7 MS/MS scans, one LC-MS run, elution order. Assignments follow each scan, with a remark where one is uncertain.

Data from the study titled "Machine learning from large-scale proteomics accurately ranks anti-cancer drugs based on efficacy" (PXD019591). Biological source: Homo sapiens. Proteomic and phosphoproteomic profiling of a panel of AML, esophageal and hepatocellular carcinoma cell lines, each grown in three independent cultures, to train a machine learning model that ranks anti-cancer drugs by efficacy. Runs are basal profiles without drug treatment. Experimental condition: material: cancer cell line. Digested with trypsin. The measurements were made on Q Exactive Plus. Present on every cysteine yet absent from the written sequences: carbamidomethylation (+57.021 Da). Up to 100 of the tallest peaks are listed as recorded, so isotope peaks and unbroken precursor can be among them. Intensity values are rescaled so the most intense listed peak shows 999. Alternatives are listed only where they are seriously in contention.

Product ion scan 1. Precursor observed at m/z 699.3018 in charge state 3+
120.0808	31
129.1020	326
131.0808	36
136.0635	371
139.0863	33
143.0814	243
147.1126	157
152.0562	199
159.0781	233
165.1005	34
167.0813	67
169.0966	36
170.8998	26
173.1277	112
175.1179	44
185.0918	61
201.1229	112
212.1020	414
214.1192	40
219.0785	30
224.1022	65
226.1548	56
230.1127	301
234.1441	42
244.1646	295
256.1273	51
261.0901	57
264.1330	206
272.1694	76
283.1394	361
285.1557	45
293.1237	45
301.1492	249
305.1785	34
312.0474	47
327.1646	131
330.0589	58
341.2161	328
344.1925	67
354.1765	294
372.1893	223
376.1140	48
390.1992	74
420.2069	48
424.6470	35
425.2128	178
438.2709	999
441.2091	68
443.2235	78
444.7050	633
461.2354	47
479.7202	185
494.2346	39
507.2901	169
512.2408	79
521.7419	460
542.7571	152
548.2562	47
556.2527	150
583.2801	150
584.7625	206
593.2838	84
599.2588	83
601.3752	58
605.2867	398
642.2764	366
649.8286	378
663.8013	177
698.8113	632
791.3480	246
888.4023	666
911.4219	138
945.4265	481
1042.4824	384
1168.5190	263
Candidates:
  AASAAAASAASGS(+79.97)PGPGEGSAGGEK (very likely)
Elemental formula: C80H131N26O38P
Calculated monoisotopic mass: 2094.8855 Da
Taxon: Homo sapiens
Peak labels:
mz,ion
129.1020,y1-H2O
143.0814,b2
147.1126,y1
212.1020,b3-H2O
214.1192,int. AAA
230.1127,b3
283.1394,b4-H2O
285.1557,int. AAAA
301.1492,b4
344.1925,a5
354.1765,b5-H2O
372.1893,b5
390.1992,y4
425.2128,b6-H2O
443.2235,b6
444.7050,y10++
461.2354,y5
521.7419,y12++
556.2527,y13-H3PO4++
583.2801,b8-H2O
584.7625,y14-H3PO4++
605.2867,y7
663.8013,y16-H3PO4++
791.3480,y9
888.4023,y10
945.4265,y11
1042.4824,y12
1168.5190,y14-H3PO4

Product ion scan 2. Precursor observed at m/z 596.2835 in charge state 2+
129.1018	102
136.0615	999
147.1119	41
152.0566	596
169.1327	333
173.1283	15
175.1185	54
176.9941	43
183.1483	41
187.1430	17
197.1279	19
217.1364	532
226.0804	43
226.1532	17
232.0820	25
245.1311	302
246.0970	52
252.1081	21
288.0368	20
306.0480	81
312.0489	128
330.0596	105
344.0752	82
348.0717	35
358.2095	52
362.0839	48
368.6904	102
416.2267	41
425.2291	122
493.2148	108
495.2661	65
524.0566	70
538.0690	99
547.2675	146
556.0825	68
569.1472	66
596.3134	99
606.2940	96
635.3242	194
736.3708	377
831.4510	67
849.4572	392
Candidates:
  IMITAS(+79.97)HNPK (likely)
  IMIT(+79.97)ASHNPK (long shot)
Taxon: Homo sapiens
Peak labels (first sequence):
mz,ion
129.1018,y1-H2O
147.1119,y1
217.1364,a2
226.1532,y2-H2O
245.1311,b2
358.2095,b3
368.6904,b7-H3PO4++
425.2291,y8-H3PO4++
495.2661,y4
635.3242,y6-H3PO4
736.3708,b7-H3PO4
849.4572,y8-H3PO4

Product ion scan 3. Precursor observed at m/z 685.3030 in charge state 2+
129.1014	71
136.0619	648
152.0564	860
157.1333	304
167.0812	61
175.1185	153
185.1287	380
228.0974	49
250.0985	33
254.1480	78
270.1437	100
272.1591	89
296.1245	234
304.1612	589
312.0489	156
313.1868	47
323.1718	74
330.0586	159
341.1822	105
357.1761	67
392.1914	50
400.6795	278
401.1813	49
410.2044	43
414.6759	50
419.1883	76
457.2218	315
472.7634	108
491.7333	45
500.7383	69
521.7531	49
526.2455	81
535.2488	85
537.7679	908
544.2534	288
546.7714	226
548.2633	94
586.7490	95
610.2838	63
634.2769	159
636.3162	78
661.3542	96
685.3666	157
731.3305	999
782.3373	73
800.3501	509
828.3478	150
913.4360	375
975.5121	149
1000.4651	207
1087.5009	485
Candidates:
  LASSLS(+79.97)PSQDER (near certain)
Elemental formula: C52H89N16O25P
Calculated monoisotopic mass: 1368.5922 Da
Taxon: Homo sapiens
Peak labels:
mz,ion
157.1333,a2
175.1185,y1
185.1287,b2
254.1480,b3-H2O
272.1591,b3
304.1612,y2
341.1822,b4-H2O
400.6795,y7-H3PO4++
401.1813,y7-H3PO4++ 13C
419.1883,y3
457.2218,y8-H3PO4++
500.7383,y9-H3PO4++
544.2534,y10-H3PO4++
634.2769,y5
636.3162,parent-H3PO4++
731.3305,y6
800.3501,y7-H3PO4
913.4360,y8-H3PO4
1000.4651,y9-H3PO4
1087.5009,y10-H3PO4

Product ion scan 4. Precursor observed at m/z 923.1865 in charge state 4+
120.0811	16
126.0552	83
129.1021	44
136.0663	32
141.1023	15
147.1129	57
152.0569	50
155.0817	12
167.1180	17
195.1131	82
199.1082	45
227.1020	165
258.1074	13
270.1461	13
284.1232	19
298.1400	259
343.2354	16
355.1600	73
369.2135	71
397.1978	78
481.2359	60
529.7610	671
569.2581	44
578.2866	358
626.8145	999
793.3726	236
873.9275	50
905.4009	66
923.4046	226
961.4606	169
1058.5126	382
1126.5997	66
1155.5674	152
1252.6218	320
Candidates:
  DGLGPEPQEPPPGPPPS(+79.97)PAAAPEAVPPPPAPPSYSDK selected as M+2 (toss-up)
Peak labels:
mz,ion
129.1021,y1-H2O
147.1129,y1
155.0817,int. GP
167.1180,int. PP-CO
195.1131,int. PP
199.1082,int. PE-CO
227.1020,int. PE
258.1074,int. QE
284.1232,int. GPE
298.1400,int. APE
355.1600,int. EPQ
481.2359,y9++
529.7610,y10++
569.2581,b6
578.2866,y11++
626.8145,y12++
793.3726,y7
905.4009,b9-H2O
961.4606,y9
1058.5126,y10
1155.5674,y11
1252.6218,y12

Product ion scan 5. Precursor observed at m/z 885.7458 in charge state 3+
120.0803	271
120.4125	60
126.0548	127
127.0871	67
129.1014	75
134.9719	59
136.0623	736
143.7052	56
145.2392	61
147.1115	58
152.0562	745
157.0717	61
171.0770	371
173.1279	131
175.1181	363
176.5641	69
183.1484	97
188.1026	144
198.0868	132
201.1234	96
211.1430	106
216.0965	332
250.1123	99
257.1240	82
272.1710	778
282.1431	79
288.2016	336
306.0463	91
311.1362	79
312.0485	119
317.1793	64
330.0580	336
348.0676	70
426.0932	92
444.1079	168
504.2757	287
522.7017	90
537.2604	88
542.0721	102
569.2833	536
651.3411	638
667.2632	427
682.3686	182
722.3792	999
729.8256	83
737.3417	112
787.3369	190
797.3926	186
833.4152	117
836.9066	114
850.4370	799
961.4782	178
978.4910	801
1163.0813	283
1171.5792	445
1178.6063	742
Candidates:
  QSPGMNLS(+79.97)HSASSLSLQQAFSELR (long shot)
  QSPGMNLSHS(+79.97)ASSLSLQQAFSELR (long shot)
  QSPGMNLSHSAS(+79.97)SLSLQQAFSELR (long shot)
  QSPGMNLSHSASS(+79.97)LSLQQAFSELR (long shot)
Taxon: Homo sapiens
Peak labels (first sequence):
mz,ion
120.0803,imm F
173.1279,int. SL-CO
175.1181,y1
188.1026,a2
198.0868,b2-H2O
201.1234,int. SL
216.0965,b2
257.1240,int. QQ
288.2016,y2
504.2757,y4
651.3411,y5
722.3792,y6
833.4152,y7-NH3
850.4370,y7
978.4910,y8
1171.5792,y22-H3PO4++
1178.6063,y10

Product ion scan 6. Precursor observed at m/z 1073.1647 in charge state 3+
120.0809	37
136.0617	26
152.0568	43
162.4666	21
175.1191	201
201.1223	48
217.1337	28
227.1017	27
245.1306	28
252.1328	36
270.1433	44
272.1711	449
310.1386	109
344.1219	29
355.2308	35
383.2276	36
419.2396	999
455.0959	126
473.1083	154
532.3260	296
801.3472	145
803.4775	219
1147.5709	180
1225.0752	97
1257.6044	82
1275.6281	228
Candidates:
  PGPT(+79.97)QTLSPNGENNNDIIQDNN(+0.98)GTIIPFR (likely)
  PGPT(+79.97)QTLSPNGENNNDIIQDN(+0.98)NGTIIPFR (long shot)
Taxon: Homo sapiens
Peak labels (first sequence):
mz,ion
120.0809,imm F
175.1191,y1
201.1223,int. LS
217.1337,int. PF-CO
245.1306,int. PF
252.1328,b3
344.1219,int. NND
355.2308,int. IIQ
419.2396,y3
532.3260,y4
803.4775,y7
1147.5709,y10
1257.6044,y11-H2O
1275.6281,y11

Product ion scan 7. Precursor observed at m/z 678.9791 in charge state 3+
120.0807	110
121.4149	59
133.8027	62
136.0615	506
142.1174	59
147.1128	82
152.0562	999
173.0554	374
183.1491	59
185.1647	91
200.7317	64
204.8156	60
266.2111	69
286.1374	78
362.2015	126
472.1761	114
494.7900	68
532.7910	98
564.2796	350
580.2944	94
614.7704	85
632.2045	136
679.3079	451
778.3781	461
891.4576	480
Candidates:
  (+43.01)-EANNCSSPAGILVDAMSQK (toss-up)
Peak labels:
mz,ion
147.1128,y1
173.0554,b1
286.1374,int. VDA
362.2015,y3
472.1761,b4
564.2796,y5
632.2045,b5
778.3781,y7
891.4576,y8